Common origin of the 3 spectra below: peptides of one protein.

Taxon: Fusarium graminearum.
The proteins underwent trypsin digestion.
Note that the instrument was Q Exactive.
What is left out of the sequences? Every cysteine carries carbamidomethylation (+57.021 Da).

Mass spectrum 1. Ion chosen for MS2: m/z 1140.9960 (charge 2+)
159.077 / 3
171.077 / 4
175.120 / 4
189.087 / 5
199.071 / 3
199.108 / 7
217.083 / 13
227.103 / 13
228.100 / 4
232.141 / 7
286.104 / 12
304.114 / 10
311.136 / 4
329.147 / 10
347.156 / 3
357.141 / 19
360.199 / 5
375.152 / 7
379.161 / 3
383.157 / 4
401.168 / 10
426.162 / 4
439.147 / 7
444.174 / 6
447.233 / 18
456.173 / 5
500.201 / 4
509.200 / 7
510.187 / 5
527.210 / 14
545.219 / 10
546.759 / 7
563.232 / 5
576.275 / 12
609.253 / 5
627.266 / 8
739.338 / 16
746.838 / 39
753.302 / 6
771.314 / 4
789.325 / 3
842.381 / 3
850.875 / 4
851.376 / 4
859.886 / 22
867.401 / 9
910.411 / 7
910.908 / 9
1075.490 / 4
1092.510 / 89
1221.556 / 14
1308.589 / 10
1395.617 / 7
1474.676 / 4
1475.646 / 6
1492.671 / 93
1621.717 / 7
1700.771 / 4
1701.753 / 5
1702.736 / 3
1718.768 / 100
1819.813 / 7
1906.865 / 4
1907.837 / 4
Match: SESASTPEPSSEPQQYESQGR
Estimated confidence: very strong
Peak annotations: [(159.077, "int SA"), (175.120, "y1"), (189.087, "a2"), (199.071, "b2-H2O"), (199.108, "int TP"), (217.083, "b2"), (227.103, "int PE"), (232.141, "y2"), (286.104, "b3-H2O"), (304.114, "b3"), (347.156, "a4"), (357.141, "b4-H2O"), (360.199, "y3"), (375.152, "b4"), (401.168, "int EPSS"), (444.174, "b5-H2O"), (447.233, "y4"), (545.219, "b6-H2O"), (563.232, "b6"), (576.275, "y5"), (627.266, "int PEPSSE"), (739.338, "y6"), (746.838, "y13(2+)"), (771.314, "b8-H2O"), (789.325, "b8"), (850.875, "y15-H2O(2+)"), (851.376, "y15-NH3(2+)"), (859.886, "y15(2+)"), (867.401, "y7"), (910.411, "y16(2+)"), (910.908, "y16(2+) iso1"), (1075.490, "y9-NH3"), (1092.510, "y9"), (1221.556, "y10"), (1308.589, "y11"), (1395.617, "y12"), (1475.646, "y13-NH3"), (1492.671, "y13"), (1621.717, "y14"), (1701.753, "y15-NH3"), (1718.768, "y15"), (1819.813, "y16")]

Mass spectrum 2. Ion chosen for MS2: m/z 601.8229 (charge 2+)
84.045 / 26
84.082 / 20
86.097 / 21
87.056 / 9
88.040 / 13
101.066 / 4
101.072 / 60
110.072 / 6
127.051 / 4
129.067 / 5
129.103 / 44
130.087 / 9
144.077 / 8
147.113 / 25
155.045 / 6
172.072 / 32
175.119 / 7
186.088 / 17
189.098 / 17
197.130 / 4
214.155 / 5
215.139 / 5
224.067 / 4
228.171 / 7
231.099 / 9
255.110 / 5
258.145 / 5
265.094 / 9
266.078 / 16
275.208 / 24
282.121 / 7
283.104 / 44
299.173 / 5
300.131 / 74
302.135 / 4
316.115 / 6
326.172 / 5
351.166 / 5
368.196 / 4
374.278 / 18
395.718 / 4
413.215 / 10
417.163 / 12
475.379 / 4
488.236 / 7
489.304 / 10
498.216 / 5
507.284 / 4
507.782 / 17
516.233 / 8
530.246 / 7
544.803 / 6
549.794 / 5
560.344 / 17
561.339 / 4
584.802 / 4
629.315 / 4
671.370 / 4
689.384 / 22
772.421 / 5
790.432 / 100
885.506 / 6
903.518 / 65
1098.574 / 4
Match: NGQITEADVKK
Estimated confidence: very strong
Peak annotations: [(84.045, "immonium E-H2O"), (84.082, "immonium K-NH3"), (86.097, "immonium L/I"), (87.056, "a1"), (88.040, "immonium D"), (101.072, "immonium Q"), (129.103, "y1-H2O"), (130.087, "y1-NH3"), (144.077, "a2"), (147.113, "y1"), (155.045, "b2-NH3"), (172.072, "b2"), (186.088, "int GQ"), (197.130, "int IT-H2O"), (215.139, "int IT"), (228.171, "int VK"), (231.099, "int TE"), (275.208, "y2"), (282.121, "b3-H2O"), (283.104, "b3-NH3"), (299.173, "int GQI"), (300.131, "b3"), (302.135, "int TEA"), (316.115, "int EAD"), (374.278, "y3"), (395.718, "y7(2+)"), (413.215, "b4"), (417.163, "int TEAD"), (489.304, "y4"), (507.284, "y9-H2O(2+)"), (507.782, "y9-NH3(2+)"), (544.803, "y10(2+)"), (560.344, "y5"), (671.370, "y6-H2O"), (689.384, "y6"), (772.421, "y7-H2O"), (790.432, "y7"), (885.506, "y8-H2O"), (903.518, "y8")]

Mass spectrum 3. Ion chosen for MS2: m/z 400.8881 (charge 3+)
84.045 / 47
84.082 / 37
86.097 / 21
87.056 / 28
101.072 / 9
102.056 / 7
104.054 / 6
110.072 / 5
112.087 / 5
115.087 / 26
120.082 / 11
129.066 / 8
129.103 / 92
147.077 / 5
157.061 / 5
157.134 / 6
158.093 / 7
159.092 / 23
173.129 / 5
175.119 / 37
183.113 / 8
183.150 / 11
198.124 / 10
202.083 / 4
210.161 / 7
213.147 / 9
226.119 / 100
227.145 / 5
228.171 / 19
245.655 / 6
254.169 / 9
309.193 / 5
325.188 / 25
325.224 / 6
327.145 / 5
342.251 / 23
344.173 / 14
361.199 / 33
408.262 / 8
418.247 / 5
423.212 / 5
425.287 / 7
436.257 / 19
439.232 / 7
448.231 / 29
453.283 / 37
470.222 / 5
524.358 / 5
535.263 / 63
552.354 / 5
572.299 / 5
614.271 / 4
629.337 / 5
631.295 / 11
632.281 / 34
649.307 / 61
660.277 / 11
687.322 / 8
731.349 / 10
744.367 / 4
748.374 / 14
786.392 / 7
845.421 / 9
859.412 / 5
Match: KVPQVNSSWR
Estimated confidence: very strong
Peak annotations: [(84.045, "immonium Q-NH3"), (84.082, "immonium K-NH3"), (87.056, "immonium N"), (101.072, "immonium Q"), (112.087, "immonium R-NH3"), (158.093, "y1-NH3"), (159.092, "immonium W"), (175.119, "y1"), (198.124, "int PQ-CO"), (202.083, "int NS"), (210.161, "b2-H2O"), (226.119, "int PQ"), (227.145, "b4(2+)"), (228.171, "b2"), (325.188, "b6-NH3(2+)"), (325.224, "b3"), (344.173, "y2-NH3"), (361.199, "y2"), (425.287, "a4"), (436.257, "b4-NH3"), (439.232, "int PQVN"), (448.231, "y3"), (453.283, "b4"), (524.358, "a5"), (535.263, "y4"), (552.354, "b5"), (631.295, "y5-H2O"), (632.281, "y5-NH3"), (649.307, "y5"), (731.349, "y6-NH3"), (748.374, "y6"), (859.412, "y7-NH3")]

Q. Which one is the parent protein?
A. Acetyltransferase component of pyruvate dehydrogenase complex (FUG_LOCUS416559, A0A2H3GBH7, Gibberella zeae).

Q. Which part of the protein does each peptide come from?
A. SESASTPEPSSEPQQYESQGR (147-167), NGQITEADVKK (202-212), KVPQVNSSWR (298-307).

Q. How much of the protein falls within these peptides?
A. The coverage comes to 42 of 456 residues, or 9%.